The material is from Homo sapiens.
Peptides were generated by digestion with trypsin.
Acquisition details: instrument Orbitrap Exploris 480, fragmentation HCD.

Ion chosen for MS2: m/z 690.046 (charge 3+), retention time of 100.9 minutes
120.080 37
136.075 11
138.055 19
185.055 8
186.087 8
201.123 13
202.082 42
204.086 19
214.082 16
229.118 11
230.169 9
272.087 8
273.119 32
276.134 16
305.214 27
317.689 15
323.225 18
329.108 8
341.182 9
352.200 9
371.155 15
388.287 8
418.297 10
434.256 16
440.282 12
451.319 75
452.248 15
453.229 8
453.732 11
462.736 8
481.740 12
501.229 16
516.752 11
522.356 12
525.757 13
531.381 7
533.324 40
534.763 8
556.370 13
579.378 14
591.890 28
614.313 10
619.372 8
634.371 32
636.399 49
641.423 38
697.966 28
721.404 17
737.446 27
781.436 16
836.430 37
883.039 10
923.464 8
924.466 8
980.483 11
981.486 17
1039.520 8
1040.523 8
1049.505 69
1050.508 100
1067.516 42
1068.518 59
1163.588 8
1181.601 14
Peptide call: SNALDIIFQTDLTGQK(tmtpro) [high]
PTMs: a TMTpro tag on K16 | Monoisotopic mass: 2067.1173 Da | Bond coverage: 8 of 15 | From protein: Complement C1s subcomponent (C1S, P09871) | Protein positions: 265-280 | Protein's organism: Homo sapiens | Measured neutral mass: 2067.116 Da | Order taken from the database: S1-N2, L4-D5, I7-L12
Labelled peaks:
120.080 37 imm F
136.075 11 n/a
138.055 19 n/a
185.055 8 b2-NH3
186.087 8 n/a
201.123 13 n/a
202.082 42 b2
204.086 19 n/a
214.082 16 n/a
229.118 11 n/a
230.169 9 n/a
272.087 8 n/a
273.119 32 b3
276.134 16 n/a
305.214 27 whole tag
317.689 15 n/a
323.225 18 n/a
329.108 8 n/a
341.182 9 n/a
352.200 9 n/a
371.155 15 n/a
388.287 8 n/a
418.297 10 n/a
434.256 16 n/a
440.282 12 n/a
451.319 75 y1
452.248 15 n/a
453.229 8 n/a
453.732 11 n/a
462.736 8 n/a
481.740 12 n/a
501.229 16 b5
516.752 11 n/a
522.356 12 n/a
525.757 13 n/a
531.381 7 n/a
533.324 40 n/a
534.763 8 n/a
556.370 13 n/a
579.378 14 y2
591.890 28 n/a
614.313 10 b6
619.372 8 y3-NH3
634.371 32 n/a
636.399 49 y3
641.423 38 n/a
697.966 28 n/a
721.404 17 n/a
737.446 27 y4
781.436 16 n/a
836.430 37 n/a
883.039 10 n/a
923.464 8 n/a
924.466 8 n/a
980.483 11 n/a
981.486 17 n/a
1039.520 8 n/a
1040.523 8 n/a
1049.505 69 n/a
1050.508 100 n/a
1067.516 42 n/a
1068.518 59 n/a
1163.588 8 n/a
1181.601 14 n/a